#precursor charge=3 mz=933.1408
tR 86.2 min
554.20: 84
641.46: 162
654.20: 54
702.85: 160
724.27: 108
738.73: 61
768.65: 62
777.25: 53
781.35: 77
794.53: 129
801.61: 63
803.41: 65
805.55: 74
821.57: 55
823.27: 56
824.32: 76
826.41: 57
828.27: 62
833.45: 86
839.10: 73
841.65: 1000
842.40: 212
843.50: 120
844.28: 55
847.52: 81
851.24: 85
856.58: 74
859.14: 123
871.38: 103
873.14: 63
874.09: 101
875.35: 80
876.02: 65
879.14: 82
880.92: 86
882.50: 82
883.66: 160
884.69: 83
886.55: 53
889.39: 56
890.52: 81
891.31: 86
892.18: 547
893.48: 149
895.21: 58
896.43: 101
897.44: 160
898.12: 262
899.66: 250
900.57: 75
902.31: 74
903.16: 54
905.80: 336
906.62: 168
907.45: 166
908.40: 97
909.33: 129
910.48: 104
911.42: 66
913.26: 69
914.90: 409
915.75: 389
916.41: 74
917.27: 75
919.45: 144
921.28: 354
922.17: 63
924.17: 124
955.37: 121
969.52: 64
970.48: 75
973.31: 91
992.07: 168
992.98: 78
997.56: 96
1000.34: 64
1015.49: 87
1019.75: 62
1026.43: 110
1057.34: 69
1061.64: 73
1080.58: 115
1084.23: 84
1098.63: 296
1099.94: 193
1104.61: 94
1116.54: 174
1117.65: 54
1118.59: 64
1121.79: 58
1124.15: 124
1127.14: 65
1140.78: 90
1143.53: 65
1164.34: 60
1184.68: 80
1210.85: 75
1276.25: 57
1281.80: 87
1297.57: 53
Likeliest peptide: VTALTLSELSTPPEFLESTGGLYDTR (prob. 90%)
Elemental formula: C124H197N29O44; Precursor neutral mass: 2796.401 Da; Residues whose order the peaks leave open: V1-L6, S7-E8, L9-S10, P12-E17, G21-L22, Y23-R26
Peak annotations: 554.20 = y(4), 724.27 = y(6), 781.35 = y(7), 882.50 = y(8), 969.52 = y(9), 841.65 = y(15) 2+, 892.18 = y(16) 2+, 992.07 = y(18) 2+, 1099.94 = y(20) 2+, 1015.49 = b(10), 1116.54 = b(11), 914.90 = b(17) 2+, 997.56 = b(10)-H2O, 905.80 = b(17)-H2O 2+, 1098.63 = y(10) or b(11)-H2O, 1117.65 = b(11) 13C

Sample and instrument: The proteins had been digested by trypsin. Dissociation method: CID. Fragment tolerance: 0.5 m/z.